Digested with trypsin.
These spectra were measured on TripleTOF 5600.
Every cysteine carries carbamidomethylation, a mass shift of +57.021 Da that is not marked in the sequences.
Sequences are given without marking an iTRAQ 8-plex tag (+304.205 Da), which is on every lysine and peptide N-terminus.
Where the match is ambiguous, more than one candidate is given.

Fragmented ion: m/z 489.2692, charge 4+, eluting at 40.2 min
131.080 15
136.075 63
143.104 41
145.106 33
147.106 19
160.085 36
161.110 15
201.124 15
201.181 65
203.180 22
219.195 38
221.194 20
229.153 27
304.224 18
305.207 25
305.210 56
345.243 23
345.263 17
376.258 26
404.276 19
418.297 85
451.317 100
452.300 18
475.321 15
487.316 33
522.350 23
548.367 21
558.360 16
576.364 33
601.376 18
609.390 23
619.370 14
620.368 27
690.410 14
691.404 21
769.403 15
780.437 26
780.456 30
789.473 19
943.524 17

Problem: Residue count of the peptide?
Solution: The peptide is 12 residues long.

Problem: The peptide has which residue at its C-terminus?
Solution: Residue: lysine (K).

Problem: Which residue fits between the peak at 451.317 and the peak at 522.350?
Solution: Between the peaks lies a gap of 71.033, matching alanine (A), for which the residue mass is 71.037.

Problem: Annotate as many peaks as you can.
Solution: 451.317 (y1+ +K) | 522.350 (y2+ +A) | 609.390 (y3+ +S) | 418.297 (b1+ +I) | 576.364 (b3+ +SA) | 780.456 (b5+ +FG) | 943.524 (b6+ +Y) | 487.316 (b2-H2O+) | 558.360 (b3-H2O+) | 548.367 (a3+) | 136.075 (Y immonium)

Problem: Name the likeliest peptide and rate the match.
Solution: ISAFGYLECSAK
Estimated probability: 0.99
Next best: -

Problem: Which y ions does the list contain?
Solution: y1, y2 and y3.

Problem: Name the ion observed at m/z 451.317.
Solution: m/z 451.317 is due to y1+, that is, the last residue (K), charge 1+.